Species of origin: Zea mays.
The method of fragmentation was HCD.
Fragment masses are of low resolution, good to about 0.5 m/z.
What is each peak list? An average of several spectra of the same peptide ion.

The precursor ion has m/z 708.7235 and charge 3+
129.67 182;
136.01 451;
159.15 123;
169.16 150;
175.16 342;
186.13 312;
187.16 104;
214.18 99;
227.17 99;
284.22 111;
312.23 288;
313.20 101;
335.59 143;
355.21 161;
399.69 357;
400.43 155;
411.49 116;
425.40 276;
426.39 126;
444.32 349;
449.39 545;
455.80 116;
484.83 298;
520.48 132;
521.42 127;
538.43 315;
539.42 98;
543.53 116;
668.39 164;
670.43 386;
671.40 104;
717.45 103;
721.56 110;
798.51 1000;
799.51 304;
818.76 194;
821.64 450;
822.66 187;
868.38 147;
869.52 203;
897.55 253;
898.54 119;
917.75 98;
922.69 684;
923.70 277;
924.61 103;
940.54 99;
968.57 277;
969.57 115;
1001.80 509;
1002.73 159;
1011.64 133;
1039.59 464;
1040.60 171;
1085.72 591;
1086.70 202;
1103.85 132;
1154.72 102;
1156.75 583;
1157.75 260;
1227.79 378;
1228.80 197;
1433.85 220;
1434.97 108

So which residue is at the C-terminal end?
Residue: arginine (R).

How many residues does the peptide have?
18 residues in total.

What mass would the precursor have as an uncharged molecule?
Multiplying (m/z − 1.00728) by 3 gives a neutral mass of 2123.149 Da.

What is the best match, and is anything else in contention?
DRATPEQVAAYTLK(ac)LLHR
Assignment confidence: 99%
Not ruled out: none in contention

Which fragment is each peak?
798.51,b_7
922.69,y_7
1085.72,y_8
1156.75,y_9
449.39,b_8²⁺
1039.59,b_10
136.01,imm(Y)
821.64,y_6
670.43,b_6
1227.79,y_10
399.69,b_7²⁺
444.32,b_4
175.16,y_1
538.43,y_4
799.51,b_7 13C
484.83,b_9²⁺
312.23,y_2
968.57,b_9
923.70,y_7 13C
425.40,y_3
1157.75,y_9 13C
897.55,b_8
869.52,a_8
1086.70,y_8 13C
1228.80,y_10 13C
822.66,y_6 13C
1040.60,b_10 13C
520.48,b_10²⁺ or y_4-H2O
898.54,b_8 13C
543.53,y_8²⁺
411.49,y_6²⁺
969.57,b_9 13C
671.40,b_6 13C
539.42,y_4 13C